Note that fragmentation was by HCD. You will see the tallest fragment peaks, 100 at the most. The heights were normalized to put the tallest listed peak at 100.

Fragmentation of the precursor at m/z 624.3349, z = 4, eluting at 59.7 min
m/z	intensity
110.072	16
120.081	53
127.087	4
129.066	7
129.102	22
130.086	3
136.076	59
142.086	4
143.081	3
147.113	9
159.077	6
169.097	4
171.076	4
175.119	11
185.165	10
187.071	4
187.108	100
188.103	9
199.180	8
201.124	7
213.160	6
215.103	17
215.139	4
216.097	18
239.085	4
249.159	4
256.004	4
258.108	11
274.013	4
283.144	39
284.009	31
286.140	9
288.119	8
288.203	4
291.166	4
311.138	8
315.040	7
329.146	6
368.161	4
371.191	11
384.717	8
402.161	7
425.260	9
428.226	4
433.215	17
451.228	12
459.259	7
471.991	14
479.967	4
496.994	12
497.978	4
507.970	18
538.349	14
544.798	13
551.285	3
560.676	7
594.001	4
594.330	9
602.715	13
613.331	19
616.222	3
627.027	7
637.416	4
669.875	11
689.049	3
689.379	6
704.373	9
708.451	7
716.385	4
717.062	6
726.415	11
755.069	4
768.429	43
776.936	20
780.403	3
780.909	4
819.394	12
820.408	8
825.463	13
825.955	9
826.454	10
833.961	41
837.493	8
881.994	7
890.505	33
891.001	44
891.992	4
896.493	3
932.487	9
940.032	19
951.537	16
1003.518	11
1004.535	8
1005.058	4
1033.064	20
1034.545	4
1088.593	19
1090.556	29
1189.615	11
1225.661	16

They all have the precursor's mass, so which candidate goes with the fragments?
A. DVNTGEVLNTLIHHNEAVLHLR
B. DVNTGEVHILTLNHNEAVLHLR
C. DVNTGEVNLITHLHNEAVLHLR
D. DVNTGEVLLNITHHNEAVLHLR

A fits best.

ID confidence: very strong
Peak assignments:
110.07: H immonium
159.08: int(TG)
175.12: y1
185.17: int(VL-CO)
187.07: int(GE)
187.11: a2
188.10: int(NT-CO)
213.16: int(VL)
215.10: b2
215.14: int(TL)
216.10: int(NT)
286.14: int(GEV)
288.12: int(TGE)
288.20: y2
311.14: b3-H2O
329.15: b3
402.16: int(NTGE)
425.26: y3
538.35: y4
544.80: y9++
594.00: y15+++
613.33: y10++
627.03: y16+++
637.42: y5
669.88: y11++
689.05: y18+++
689.38: y18+++ 13C
708.45: y6
726.42: y12++
768.43: y13-NH3++
776.94: y13++
820.41: b15-H2O++
833.96: y14++
837.49: y7
881.99: y15-NH3++
890.51: y15++
891.00: y15++ 13C
940.03: y16++
951.54: y8
1033.06: y18++
1088.59: y9
1225.66: y10